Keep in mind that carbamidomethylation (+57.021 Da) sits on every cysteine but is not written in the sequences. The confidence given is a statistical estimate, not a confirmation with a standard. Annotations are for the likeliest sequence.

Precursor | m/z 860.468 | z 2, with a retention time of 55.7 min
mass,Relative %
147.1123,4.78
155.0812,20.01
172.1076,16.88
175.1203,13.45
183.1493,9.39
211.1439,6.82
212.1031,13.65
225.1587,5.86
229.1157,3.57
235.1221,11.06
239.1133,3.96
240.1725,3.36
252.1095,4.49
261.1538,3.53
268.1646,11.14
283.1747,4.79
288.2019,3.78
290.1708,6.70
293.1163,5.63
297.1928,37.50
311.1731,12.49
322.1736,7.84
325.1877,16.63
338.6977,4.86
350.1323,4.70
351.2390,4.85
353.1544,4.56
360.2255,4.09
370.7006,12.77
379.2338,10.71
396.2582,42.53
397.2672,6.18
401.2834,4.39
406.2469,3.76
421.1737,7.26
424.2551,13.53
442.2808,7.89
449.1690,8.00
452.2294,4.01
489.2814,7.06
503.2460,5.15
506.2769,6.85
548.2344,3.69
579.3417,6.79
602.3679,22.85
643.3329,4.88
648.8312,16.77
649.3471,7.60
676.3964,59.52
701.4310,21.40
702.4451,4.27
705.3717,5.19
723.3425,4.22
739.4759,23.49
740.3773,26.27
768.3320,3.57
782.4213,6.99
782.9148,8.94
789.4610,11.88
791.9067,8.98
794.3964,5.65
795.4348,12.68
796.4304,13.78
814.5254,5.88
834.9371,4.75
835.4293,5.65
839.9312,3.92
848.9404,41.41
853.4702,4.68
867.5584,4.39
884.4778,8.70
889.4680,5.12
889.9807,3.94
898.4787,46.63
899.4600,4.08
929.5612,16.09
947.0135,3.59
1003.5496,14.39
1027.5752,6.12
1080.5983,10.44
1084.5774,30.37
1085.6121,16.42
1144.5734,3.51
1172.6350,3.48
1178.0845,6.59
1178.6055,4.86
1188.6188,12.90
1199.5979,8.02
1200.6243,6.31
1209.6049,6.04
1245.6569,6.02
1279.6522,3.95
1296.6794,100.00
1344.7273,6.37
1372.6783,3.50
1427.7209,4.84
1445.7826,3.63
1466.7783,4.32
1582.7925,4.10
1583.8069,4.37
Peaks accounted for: 175.1203 is y1, 288.2019 is y2, 401.2834 is y3, 739.4759 is y6, 867.5584 is y7, 1027.5752 is y8, 1084.5774 is y9, 1199.5979 is y10, 1296.6794 is y11, 648.8312 is y11++, 705.3717 is y12++, 1466.7783 is y13, 782.4213 is y14++, 311.1731 is b4, 424.2551 is b5, 1279.6522 is y11-NH3, 406.2469 is b5-H2O, 283.1747 is a4, 396.2582 is a5, 212.1031 is internal-GPG, 268.1646 is internal-PGL, 325.1877 is internal-GPGL
Possible identities:
1. VGPGLPDGCQPLQLLR: confident, 99%
Calculated mass: 1718.9138 Da | Cleavages seen: 12 of 15 | Protein match: Protein chibby homolog 2 (CBY2, Q8NA61) | Observed mass: 1718.921 Da | Order not shown by the fragments: V1-G2, P11-Q13

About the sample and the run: Taxon: Homo sapiens. Recorded for this sample: material: spermatozoa; clinical group: healthy normozoospermic fertile. Proteins were digested with trypsin. These spectra were measured on Q Exactive HF.